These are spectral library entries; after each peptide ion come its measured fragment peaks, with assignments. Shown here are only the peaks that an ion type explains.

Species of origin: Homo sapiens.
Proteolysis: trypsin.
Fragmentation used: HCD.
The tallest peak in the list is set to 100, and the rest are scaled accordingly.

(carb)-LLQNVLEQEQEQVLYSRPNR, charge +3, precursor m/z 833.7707
129.102 | 26 [a1]; 157.097 | 30 [b1]
175.119 | 9 [y1]; 186.123 | 7 [int NV-CO]
214.118 | 5 [int NV]; 242.150 | 21 [int LQ]
243.108 | 15 [int QN]; 270.181 | 18 [b2]
327.203 | 35 [int NVL]; 342.177 | 11 [int QNV]
356.192 | 12 [int LQN]; 386.214 | 14 [y3]
398.239 | 42 [b3]; 455.263 | 6 [int LQNV]
495.257 | 6 [b4-NH3]; 512.283 | 10 [b4]
566.815 | 7 [y9^2]; 611.353 | 8 [b5]
612.321 | 6 [y5-NH3]; 686.363 | 5 [y11-H2O^2]
695.366 | 13 [y11^2]; 759.887 | 13 [y12^2]
775.385 | 9 [y6-NH3]; 815.403 | 16 [y13-NH3^2]
823.916 | 30 [y13^2]; 879.430 | 17 [y14-H2O^2]
888.434 | 38 [y14^2]; 936.467 | 10 [y15-NH3^2]
944.979 | 100 [y15^2]; 987.541 | 6 [y8-NH3]
994.514 | 26 [y16^2]; 1043.027 | 13 [y17-NH3^2]
1051.534 | 76 [y17^2]; 1106.563 | 5 [y18-H2O^2]
1107.053 | 25 [y18-NH3^2]; 1115.564 | 30 [y18^2]
1172.106 | 9 [y19^2]
Match confidence: 99%